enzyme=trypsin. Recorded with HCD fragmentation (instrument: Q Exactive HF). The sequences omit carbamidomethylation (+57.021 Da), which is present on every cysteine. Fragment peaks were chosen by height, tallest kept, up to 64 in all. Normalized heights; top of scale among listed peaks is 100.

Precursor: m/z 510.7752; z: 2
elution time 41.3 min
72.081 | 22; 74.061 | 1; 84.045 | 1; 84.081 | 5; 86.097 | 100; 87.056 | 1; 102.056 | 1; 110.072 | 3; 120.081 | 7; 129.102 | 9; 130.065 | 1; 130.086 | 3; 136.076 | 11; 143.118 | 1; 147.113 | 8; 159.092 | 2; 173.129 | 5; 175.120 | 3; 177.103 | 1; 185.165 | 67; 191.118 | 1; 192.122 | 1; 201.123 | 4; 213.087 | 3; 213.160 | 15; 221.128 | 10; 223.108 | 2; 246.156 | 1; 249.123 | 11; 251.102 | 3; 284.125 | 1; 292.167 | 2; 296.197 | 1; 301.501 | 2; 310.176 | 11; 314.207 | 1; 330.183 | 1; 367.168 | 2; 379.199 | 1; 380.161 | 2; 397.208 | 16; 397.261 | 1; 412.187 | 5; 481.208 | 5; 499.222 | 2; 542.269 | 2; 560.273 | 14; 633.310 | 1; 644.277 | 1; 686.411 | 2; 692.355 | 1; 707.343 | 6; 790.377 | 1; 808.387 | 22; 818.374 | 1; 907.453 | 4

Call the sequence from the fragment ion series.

The precursor at m/z 510.7752 with charge 2+ has a neutral mass of 1019.536 Da.

y fragments, read from the C-terminus, starting with one water and one proton (19.018):
y1 147.113: +128.095 = K
y2 310.176: +163.063 = Y
y3 397.208: +87.032 = S
y4 560.273: +163.065 = Y
y5 707.343: +147.070 = F
y6 808.387: +101.044 = T
y7 907.453: +99.066 = V
Remaining mass between the last y ion and MH+: 113.09 = L/I

b ladder from the N-terminus, baseline proton = 1.007:
b2 213.160: +212.153 = possibly L/I + V (order not shown)
b3 314.207: +101.047 = T

Match: IVTFYSYK, calculated mass 1019.533 Da. Telling L from I takes more than these masses.

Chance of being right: 0.99
Assignments: 72.081 [imm. V]; 74.061 [imm. T]; 84.081 [imm. K-NH3]; 86.097 [imm. L/I]; 120.081 [imm. F]; 129.102 [y1-H2O]; 130.086 [y1-NH3]; 136.076 [imm. Y]; 147.113 [y1]; 173.129 [int VT-CO]; 185.165 [a2]; 201.123 [int VT]; 213.160 [b2]; 221.128 [int TF-CO]; 223.108 [int YS-CO]; 249.123 [int TF]; 251.102 [int YS]; 292.167 [y2-H2O]; 296.197 [b3-H2O]; 310.176 [y2]; 314.207 [b3]; 379.199 [y3-H2O]; 397.208 [y3]; 412.187 [int TFY]; 499.222 [int TFYS]; 560.273 [y4]; 707.343 [y5]; 790.377 [y6-H2O]; 808.387 [y6]; 907.453 [y7]